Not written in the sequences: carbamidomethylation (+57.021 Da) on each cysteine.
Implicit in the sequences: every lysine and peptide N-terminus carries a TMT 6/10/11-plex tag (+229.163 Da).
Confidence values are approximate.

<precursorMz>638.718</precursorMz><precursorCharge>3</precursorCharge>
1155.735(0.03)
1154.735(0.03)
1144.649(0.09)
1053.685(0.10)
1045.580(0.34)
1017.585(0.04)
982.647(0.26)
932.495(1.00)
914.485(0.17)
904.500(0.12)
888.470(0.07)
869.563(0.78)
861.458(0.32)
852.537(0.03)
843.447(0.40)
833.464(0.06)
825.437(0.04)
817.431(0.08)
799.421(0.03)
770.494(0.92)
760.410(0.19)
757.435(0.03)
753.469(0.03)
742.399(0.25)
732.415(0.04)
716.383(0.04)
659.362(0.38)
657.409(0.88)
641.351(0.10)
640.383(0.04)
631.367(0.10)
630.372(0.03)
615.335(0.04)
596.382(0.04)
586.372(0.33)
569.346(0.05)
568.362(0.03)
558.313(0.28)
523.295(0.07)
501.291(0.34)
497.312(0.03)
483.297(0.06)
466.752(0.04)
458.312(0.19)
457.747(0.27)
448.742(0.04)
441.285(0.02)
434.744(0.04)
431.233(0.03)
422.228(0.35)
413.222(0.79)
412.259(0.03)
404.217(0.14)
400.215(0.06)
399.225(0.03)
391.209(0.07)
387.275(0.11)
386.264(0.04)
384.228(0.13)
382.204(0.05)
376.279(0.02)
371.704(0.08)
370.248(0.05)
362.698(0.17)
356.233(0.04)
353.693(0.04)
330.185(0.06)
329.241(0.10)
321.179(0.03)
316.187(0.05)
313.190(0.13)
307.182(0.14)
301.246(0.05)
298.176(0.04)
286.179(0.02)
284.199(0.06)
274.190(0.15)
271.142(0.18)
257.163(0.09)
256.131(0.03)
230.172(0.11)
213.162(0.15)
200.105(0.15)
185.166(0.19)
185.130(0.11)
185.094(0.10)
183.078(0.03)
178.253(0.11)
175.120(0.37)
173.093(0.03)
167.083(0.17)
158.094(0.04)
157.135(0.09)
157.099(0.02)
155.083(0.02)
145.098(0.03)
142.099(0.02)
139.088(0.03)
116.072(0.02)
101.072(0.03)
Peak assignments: imm(Q) 101.072, internal TA-CO 145.098, internal TA-H2O 155.083, internal AI-CO 157.135, y1-NH3 158.094, internal TA 173.093, y1 175.120, internal AI 185.130, internal IV-CO 185.166, internal AQ 200.105, internal IV 213.162, intact tag 230.172, y2-NH3 257.163, internal AQA 271.142, y2 274.190, internal AIV 284.199, internal TAI 286.179, a1 301.246, internal LAQ 313.190, b1 329.241, y3-NH3 370.248, internal LAQA 384.228, b2 386.264, y3 387.275, internal VLAQ 412.259, y4-NH3 441.285, y4 458.312, b3 501.291, b4 558.313, y5-NH3 569.346, y5 586.372, a5 631.367, y6-NH3 640.383, b5-H2O 641.351, y6 657.409, b5 659.362, a6 732.415, b6-H2O 742.399, y7-NH3 753.469, b6 760.410, y7 770.494, a7 833.464, b7-H2O 843.447, y8-NH3 852.537, b7 861.458, y8 869.563, a8 904.500, b8-H2O 914.485, b8 932.495, y9 982.647, a9 1017.585, b9 1045.580, y10 1053.685, b10 1144.649, y11 1154.735, y11 M+1 1155.735
Top hit: VGDGTTTAIVLAQALVR
Match probability: 99%
Theoretical neutral mass: 1913.1149 Da; Bonds covered: 16 of 16; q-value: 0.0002; Order not shown by the fragments: none

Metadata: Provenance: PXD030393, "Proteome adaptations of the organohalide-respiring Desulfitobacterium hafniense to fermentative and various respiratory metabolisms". Organism(s): Desulfitobacterium hafniense DCB-2. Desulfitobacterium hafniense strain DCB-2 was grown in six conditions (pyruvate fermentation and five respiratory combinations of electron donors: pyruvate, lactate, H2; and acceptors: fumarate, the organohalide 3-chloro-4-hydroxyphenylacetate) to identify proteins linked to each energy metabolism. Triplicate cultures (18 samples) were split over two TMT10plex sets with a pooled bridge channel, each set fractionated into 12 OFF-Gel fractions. Experimental condition: strain: DCB-2; material: cells; extract: OFF-Gel peptide fraction; fraction: 02. Digested with trypsin. Measured on Orbitrap Fusion Lumos (HCD).